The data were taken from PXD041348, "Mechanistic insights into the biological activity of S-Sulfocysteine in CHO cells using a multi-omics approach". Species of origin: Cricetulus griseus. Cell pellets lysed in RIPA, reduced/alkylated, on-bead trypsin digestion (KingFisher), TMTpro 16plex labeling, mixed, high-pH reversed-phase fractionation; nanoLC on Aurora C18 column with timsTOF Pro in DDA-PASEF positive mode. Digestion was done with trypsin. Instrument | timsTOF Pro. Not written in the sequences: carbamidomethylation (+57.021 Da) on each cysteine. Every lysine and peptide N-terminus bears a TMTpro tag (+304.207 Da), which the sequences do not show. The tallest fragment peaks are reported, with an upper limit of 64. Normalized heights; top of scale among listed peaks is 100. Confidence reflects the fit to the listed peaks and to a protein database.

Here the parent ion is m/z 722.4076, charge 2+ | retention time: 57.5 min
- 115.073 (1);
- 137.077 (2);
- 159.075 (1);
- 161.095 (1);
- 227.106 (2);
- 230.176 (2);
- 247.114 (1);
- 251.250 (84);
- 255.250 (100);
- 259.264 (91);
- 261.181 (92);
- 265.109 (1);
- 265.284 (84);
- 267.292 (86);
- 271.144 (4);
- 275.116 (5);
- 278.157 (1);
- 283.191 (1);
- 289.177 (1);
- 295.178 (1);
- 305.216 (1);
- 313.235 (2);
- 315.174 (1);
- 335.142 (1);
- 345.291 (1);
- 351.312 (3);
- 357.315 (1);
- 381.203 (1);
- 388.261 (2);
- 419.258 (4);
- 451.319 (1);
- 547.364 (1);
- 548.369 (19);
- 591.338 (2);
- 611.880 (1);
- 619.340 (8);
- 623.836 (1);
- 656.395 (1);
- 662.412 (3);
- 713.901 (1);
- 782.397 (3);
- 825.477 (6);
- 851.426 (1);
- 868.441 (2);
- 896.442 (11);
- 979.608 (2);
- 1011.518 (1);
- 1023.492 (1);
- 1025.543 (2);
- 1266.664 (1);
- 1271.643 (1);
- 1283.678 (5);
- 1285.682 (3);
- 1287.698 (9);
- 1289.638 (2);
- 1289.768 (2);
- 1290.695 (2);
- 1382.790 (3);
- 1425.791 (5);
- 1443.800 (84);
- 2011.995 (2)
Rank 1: NAEYNPK
How sure: very likely
Lower-ranked matches: nothing close
Mass error: -0.6 ppm
Share of listed intensity explained: 19%
Assignments: 305.22 intact tag; 419.26 b1; 451.32 y1; 548.37 y2; 591.34 a3; 619.34 b3; 662.41 y3; 713.90 p-NH3^2; 782.40 b4; 825.48 y4; 868.44 a5; 896.44 b5; 1025.54 y6; 1443.80 p